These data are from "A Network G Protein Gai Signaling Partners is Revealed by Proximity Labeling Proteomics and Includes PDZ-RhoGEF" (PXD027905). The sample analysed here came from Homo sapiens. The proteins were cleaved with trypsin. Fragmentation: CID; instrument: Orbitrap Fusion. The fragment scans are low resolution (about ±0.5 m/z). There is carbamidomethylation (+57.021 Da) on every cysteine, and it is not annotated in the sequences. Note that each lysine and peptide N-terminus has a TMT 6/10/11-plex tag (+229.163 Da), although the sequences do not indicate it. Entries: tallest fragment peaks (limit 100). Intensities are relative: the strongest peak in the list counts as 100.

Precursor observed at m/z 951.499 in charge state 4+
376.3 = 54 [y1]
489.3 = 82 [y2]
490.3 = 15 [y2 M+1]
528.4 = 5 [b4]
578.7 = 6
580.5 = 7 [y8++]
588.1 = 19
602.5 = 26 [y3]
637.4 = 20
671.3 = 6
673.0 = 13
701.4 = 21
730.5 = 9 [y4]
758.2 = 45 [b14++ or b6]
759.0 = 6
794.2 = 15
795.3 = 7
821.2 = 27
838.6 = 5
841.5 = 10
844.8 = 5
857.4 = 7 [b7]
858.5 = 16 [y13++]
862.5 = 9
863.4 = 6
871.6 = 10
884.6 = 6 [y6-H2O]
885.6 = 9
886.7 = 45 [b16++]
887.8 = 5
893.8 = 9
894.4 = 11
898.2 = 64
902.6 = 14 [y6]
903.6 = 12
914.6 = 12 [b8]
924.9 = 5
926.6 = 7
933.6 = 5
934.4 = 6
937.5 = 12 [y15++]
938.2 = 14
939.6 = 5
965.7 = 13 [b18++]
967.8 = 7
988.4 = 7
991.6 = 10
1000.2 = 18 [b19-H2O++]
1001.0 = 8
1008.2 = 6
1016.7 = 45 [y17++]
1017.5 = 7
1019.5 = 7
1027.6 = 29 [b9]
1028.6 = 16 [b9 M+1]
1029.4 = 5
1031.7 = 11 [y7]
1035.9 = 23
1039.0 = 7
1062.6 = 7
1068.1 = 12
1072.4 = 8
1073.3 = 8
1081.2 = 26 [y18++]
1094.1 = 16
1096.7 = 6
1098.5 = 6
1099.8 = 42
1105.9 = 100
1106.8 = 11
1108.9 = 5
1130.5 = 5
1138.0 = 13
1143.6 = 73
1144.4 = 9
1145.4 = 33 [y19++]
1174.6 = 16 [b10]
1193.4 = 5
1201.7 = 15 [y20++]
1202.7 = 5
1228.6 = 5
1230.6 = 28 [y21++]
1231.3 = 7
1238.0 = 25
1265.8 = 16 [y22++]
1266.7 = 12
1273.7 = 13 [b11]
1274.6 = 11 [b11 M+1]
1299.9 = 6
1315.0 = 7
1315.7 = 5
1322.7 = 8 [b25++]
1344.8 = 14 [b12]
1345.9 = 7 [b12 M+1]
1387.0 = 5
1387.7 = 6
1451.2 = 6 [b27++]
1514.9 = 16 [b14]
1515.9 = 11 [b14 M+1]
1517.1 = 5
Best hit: LAGGN[Deamidated]DVGIFVAGIQEGTSAEQEGLQEGDQILK, 0.90
Formula: C159[13C]8H270N40[15N]2O58
Theoretical neutral mass: 3801.9678 Da
Intensity explained: 46%
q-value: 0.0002
Neutral mass: 3801.967 Da
Residues the ladder does not order: L1-G4, N5-V7, G17-T18, S19-A20, E21-L25, G28-D29